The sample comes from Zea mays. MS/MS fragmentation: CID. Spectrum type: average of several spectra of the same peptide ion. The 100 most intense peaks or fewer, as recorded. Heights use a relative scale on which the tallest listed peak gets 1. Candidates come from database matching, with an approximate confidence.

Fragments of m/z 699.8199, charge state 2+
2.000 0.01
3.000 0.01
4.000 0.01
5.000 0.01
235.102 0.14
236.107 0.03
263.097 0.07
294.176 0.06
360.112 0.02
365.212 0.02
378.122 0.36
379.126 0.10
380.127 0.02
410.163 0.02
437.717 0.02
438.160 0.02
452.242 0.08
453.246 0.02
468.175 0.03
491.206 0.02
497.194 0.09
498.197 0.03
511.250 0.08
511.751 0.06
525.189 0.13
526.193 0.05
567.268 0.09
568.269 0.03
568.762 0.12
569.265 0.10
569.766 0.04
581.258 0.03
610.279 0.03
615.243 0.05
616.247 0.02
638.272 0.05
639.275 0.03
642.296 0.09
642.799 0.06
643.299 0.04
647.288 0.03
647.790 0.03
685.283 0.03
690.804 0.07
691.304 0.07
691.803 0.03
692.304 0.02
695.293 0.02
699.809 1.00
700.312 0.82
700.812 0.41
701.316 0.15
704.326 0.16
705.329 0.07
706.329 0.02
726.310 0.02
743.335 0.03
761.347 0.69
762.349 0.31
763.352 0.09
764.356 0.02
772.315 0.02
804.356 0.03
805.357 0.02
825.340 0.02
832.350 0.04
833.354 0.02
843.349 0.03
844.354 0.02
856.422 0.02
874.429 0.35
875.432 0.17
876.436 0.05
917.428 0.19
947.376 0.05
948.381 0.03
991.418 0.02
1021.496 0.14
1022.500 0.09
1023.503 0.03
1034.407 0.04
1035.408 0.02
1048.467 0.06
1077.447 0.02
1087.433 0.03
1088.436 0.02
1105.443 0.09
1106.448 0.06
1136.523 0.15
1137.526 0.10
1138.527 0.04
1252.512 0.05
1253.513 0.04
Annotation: y2+ (294.176), y3+ (365.212), y4+ (452.242), y5+ (567.268), y6+ (704.326), y7+ (761.347), y8+ (874.429), y8++ (437.717), y9+ (1021.496), y9++ (511.250), y10+ (1136.523), y10++ (568.762), y11++ (642.296), b2+ (263.097), b3+ (378.122), b4+ (525.189), b5+ (638.272), b6+ (695.293), b7+ (832.350), b8+ (947.376), b9+ (1034.407), b10+ (1105.443), b11+ (1252.512), y7-H2O+ (743.335), y8-H2O+ (856.422), b3-H2O+ (360.112), b10-H2O+ (1087.433), a2+ (235.102), a4+ (497.194), a5+ (610.279), a7+ (804.356), a10+ (1077.447), parent-H2O++ (690.804), parent++ (699.809), int. FDF (410.163), a2+ isotope (236.107), b3+ isotope (379.126), b3+ 2nd isotope (380.127), y4+ isotope (453.246), a4+ isotope (498.197), y9++ isotope (511.751), b4+ isotope (526.193), y5+ isotope (568.269), y10++ isotope (569.265), y10++ 2nd isotope (569.766), b5+ isotope (639.275), y11++ isotope (642.799), y11++ 2nd isotope (643.299), parent-H2O++ isotope (691.304), parent-H2O++ 2nd isotope (691.803), parent-H2O++ 3rd isotope (692.304), parent++ isotope (700.312), parent++ 2nd isotope (700.812), parent++ 3rd isotope (701.316), y6+ isotope (705.329), y6+ 2nd isotope (706.329), y7+ isotope (762.349), y7+ 2nd isotope (763.352), y7+ 3rd isotope (764.356), a7+ isotope (805.357), b7+ isotope (833.354), y8+ isotope (875.432), y8+ 2nd isotope (876.436), b8+ isotope (948.381), y9+ isotope (1022.500), y9+ 2nd isotope (1023.503), b9+ isotope (1035.408), b10-H2O+ isotope (1088.436), b10+ isotope (1106.448), y10+ isotope (1137.526), y10+ 2nd isotope (1138.527), b11+ isotope (1253.513)
Rank 1: DFDFLGHDSAFK
P(correct): 0.99
Lower-ranked matches: -
PTMs: none
Elemental formula: C65H87N15O20
Bond coverage: 11 of 11